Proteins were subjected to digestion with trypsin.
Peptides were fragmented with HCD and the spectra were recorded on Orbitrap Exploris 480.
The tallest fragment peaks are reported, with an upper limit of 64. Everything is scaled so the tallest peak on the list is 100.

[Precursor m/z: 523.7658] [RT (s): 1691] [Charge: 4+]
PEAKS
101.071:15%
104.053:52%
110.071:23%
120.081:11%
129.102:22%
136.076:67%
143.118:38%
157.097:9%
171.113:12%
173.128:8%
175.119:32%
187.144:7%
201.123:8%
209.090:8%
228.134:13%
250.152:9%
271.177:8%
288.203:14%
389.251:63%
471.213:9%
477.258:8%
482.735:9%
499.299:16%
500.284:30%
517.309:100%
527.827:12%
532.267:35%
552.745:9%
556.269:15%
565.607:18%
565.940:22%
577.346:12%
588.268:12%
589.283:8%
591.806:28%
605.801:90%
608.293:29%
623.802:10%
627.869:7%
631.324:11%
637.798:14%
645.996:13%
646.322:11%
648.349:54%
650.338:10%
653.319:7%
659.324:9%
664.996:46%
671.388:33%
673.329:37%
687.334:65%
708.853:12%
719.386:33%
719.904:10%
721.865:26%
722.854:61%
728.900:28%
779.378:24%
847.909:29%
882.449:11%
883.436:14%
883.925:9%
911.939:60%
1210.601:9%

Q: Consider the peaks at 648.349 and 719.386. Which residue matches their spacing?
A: The step is 71.037; alanine (A) has residue mass 71.037 and matches it.

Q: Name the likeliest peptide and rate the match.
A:
#1 VGIGAHDERGAFYAMQTLR (99%)

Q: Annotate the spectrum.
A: 517.31 [y4], 605.80 [b12^2], 136.08 [Y immonium], 687.33 [b13^2], 389.25 [y3], 722.85 [b14^2], 911.94 [y16^2], 648.35 [y5], 104.05 [M immonium], 665.00 [y18^3], 143.12 [int(GI-CO)], 532.27 [b11^2], 719.39 [y6], 175.12 [y1], 500.28 [y4-NH3], 608.29 [y16^3], 847.91 [y14^2], 721.87 [y12^2], 110.07 [H immonium], 129.10 [a2], 565.94 [y14^3 isotope], 565.61 [y14^3], 499.30 [y4-H2O], 101.07 [Q immonium], 288.20 [y2], 228.13 [int(GIG)], 171.11 [int(GI)], 120.08 [F immonium], 882.45 [y7], 631.32 [y5-NH3], 157.10 [b2], 1210.60 [b12], 250.15 [y4-H2O^2], 589.28 [y15^3], 271.18 [y2-NH3]

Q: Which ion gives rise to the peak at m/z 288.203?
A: The signal at m/z 288.203 corresponds to y2, namely the last 2 residues (LR), charge 1+.